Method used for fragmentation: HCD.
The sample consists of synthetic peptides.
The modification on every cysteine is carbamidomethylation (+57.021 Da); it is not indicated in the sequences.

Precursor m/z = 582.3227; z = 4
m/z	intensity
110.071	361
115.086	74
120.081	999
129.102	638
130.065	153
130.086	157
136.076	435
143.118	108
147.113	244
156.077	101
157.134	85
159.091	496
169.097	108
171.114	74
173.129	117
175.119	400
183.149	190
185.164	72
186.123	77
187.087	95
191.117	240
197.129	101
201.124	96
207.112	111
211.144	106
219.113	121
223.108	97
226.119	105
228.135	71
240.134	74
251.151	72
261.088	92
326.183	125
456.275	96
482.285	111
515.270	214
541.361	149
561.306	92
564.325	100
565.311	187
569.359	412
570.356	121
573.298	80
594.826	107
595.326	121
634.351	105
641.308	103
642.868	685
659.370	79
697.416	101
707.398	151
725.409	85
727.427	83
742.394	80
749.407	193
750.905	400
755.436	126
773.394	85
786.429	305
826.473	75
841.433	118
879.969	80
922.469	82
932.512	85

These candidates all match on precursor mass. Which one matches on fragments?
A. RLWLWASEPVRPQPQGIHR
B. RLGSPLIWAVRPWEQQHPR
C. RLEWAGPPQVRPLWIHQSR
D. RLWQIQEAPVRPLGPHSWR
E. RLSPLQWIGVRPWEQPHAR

A fits best.

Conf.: almost certain
Assignments: 110.071 = imm H, 159.091 = imm W, 175.119 = y1, 456.275 = b3, 482.285 = y4, 541.361 = a4, 561.306 = b9-H2O^2, 569.359 = b4, 634.351 = y11-NH3^2, 642.868 = y11^2, 707.398 = y6, 742.394 = y13-NH3^2, 750.905 = y13^2, 755.436 = b5, 786.429 = y14^2, 826.473 = b6, 932.512 = y8